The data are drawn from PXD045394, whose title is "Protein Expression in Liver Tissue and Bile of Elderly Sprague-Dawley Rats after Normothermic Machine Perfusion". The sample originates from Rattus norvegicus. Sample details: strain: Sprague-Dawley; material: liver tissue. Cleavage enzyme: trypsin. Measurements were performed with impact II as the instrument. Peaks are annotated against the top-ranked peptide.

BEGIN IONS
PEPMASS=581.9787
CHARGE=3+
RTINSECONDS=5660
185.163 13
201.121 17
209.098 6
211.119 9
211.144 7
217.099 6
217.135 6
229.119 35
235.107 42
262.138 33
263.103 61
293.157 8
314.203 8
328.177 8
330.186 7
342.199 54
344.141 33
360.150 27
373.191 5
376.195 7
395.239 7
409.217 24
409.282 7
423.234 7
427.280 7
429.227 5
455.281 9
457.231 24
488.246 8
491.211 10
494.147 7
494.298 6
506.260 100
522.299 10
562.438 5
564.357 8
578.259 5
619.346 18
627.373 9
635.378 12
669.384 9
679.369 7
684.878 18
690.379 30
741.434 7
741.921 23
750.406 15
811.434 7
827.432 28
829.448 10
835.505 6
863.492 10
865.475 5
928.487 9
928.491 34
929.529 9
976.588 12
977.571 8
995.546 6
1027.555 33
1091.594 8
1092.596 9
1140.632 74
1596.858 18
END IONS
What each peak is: 262.138 -> y2 | 506.260 -> y4 | 619.346 -> y5 | 690.379 -> y6 | 827.432 -> y7 | 928.487 -> y8 | 1027.555 -> y9 | 1140.632 -> y10 | 627.373 -> y11++ | 684.878 -> y12++ | 741.434 -> y13++ | 1596.858 -> y14 | 263.103 -> b2 | 491.211 -> b4 | 488.246 -> y4-H2O | 235.107 -> a2 | 201.121 -> int VT | 211.144 -> int LP | 229.119 -> int DL | 342.199 -> int LDL | 409.217 -> int VTHA | 423.234 -> int THAL | 457.231 -> int DLDL
Sequence: FDLDLLVTHALPFDK [0.99]
Modifications: none
Calculated monoisotopic mass: 1742.9243 Da
Error: -5.8 ppm
Bonds covered: 12 of 14
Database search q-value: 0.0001
Protein match: All-trans-retinol dehydrogenase [NAD(+)] ADH4 (Adh4, Q64563)
Observed mass: 1742.914 Da
Order not fixed by the main ion series: P12-F13, D14-K15